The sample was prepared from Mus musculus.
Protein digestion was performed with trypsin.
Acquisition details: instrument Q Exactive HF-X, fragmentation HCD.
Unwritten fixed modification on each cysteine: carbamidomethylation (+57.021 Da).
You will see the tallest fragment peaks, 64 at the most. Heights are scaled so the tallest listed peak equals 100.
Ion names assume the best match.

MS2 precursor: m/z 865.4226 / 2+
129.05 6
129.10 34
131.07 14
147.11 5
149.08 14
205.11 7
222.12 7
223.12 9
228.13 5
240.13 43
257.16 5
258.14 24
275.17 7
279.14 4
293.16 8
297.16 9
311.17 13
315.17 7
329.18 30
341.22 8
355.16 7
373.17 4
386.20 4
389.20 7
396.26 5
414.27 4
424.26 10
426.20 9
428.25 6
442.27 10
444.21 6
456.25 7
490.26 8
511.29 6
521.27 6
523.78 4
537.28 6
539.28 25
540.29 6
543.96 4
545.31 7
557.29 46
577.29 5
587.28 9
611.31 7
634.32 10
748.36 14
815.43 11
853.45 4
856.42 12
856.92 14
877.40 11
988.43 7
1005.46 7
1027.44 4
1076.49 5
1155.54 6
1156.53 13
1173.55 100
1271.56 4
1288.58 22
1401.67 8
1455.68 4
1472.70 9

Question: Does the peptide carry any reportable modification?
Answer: No reportable modification.

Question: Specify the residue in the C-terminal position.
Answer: K (lysine).

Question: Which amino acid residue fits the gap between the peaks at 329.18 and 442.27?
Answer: Gap of 113.09 observed, consistent with residue mass 113.08 for leucine or isoleucine (L/I).

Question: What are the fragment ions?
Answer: y1 at 147.11; y2 at 275.17; y4 at 490.26; y5 at 577.29; y6 at 634.32; y7 at 748.36; y8 at 877.40; y9 at 1005.46; y10 at 1076.49; y11 at 1173.55; y11++ at 587.28; y12 at 1288.58; y13 at 1401.67; y14 at 1472.70; b2 at 258.14; b3 at 329.18; b4 at 442.27; b5 at 557.29; b8 at 853.45; b14 at 1455.68; y1-H2O at 129.10; y2-H2O at 257.16; y3-NH3 at 386.20; y9-NH3 at 988.43; y11-H2O at 1155.54; y11-NH3 at 1156.53; y12-NH3 at 1271.56; b2-H2O at 240.13; b3-H2O at 311.17; b4-H2O at 424.26; b5-H2O at 539.28; a4 at 414.27; parent-H2O++ at 856.42; parent-NH3++ at 856.92; int PAQ at 297.16; int PAQE at 426.20; int KALD at 428.25

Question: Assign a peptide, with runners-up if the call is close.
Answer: EKALDPAQENGSSQQK
Reliability: 0.99

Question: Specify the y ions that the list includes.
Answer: y1, y2, y4, y5, y6, y7, y8, y9, y10, y11, y12, y13 and y14.